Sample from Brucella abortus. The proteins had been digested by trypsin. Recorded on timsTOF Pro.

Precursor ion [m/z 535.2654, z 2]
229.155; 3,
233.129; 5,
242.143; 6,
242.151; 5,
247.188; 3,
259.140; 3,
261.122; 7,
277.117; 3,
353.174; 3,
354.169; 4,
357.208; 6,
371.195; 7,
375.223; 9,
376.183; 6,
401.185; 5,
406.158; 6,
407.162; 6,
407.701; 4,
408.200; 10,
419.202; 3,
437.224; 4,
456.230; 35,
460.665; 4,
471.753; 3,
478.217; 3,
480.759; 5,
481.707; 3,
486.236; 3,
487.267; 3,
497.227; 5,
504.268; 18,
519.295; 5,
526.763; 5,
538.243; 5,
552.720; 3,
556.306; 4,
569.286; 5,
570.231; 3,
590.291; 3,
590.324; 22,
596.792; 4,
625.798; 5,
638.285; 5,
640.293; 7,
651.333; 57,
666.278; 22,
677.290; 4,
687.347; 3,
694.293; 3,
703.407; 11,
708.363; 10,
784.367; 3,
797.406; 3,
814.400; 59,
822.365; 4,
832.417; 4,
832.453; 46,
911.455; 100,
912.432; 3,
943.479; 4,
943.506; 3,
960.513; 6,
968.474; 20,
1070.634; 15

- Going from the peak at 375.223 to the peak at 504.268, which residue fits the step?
  The residue matching the gap of 129.045 is glutamate (E), residue mass 129.043.

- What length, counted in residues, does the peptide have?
  9 residues in total.

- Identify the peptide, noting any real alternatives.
  TGPYFEEVK (firm)

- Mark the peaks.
  y2-NH3	229.155
internal PY-CO	233.129
internal PY	261.122
internal FE	277.117
y3	375.223
b4-H2O	401.185
y6++	407.701
y7++	456.230
y4	504.268
y5	651.333
internal PYFEE	666.278
b6-H2O	677.290
y6	814.400
y7	911.455
y8	968.474